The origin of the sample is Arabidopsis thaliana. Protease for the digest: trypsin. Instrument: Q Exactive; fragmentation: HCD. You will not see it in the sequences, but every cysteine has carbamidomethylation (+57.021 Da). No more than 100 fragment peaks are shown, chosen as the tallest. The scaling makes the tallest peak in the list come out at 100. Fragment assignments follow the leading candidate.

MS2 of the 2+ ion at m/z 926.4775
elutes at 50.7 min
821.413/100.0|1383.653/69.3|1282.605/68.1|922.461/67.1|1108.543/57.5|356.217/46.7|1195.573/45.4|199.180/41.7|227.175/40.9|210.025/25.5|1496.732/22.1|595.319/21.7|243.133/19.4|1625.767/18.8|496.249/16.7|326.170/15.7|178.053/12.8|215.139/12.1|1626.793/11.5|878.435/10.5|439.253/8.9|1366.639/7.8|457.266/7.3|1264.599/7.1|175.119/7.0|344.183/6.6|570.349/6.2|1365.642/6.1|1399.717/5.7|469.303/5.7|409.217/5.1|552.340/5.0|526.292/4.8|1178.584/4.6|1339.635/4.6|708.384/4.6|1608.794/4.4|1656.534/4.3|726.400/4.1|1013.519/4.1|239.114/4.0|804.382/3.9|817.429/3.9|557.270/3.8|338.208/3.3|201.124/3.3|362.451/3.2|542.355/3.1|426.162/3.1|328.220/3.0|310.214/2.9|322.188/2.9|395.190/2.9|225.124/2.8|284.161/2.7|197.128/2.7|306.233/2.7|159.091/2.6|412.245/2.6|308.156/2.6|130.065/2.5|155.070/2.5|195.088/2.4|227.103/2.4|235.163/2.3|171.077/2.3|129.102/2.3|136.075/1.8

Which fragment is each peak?
159.09 [imm(W)] | 175.12 [y1] | 197.13 [internal LT-H2O] | 199.18 [a2] | 215.14 [internal LT] | 225.12 [internal IE-H2O] | 227.10 [internal PE] | 227.18 [b2] | 243.13 [internal IE] | 322.19 [y2] | 326.17 [internal PEV] | 328.22 [a3] | 338.21 [b3-H2O] | 344.18 [internal ELT] | 356.22 [b3] | 409.22 [y3] | 457.27 [internal IELT] | 469.30 [b4] | 496.25 [y4] | 542.36 [a5] | 552.34 [b5-H2O] | 570.35 [b5] | 595.32 [y5] | 726.40 [b7-H2O] | 804.38 [y7-NH3] | 821.41 [y7] | 922.46 [y8] | 1013.52 [b9-H2O] | 1108.54 [y9] | 1195.57 [y10] | 1264.60 [y11-H2O] | 1282.61 [y11] | 1365.64 [y12-H2O] | 1366.64 [y12-NH3] | 1383.65 [y12] | 1496.73 [y13] | 1625.77 [y14]

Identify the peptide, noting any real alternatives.
LIELTSSWTPEVSSFR - very high

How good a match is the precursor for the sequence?
Referenced to the computed m/z of 926.4780, the error is -0.5 ppm.

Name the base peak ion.
Peak at m/z 821.413, assigned y7: the last 7 residues (PEVSSFR), charge 1+.

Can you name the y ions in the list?
y1, y2, y3, y4, y5, y7, y8, y9, y10, y11, y12, y13 and y14.

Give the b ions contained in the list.
b2, b3, b4 and b5.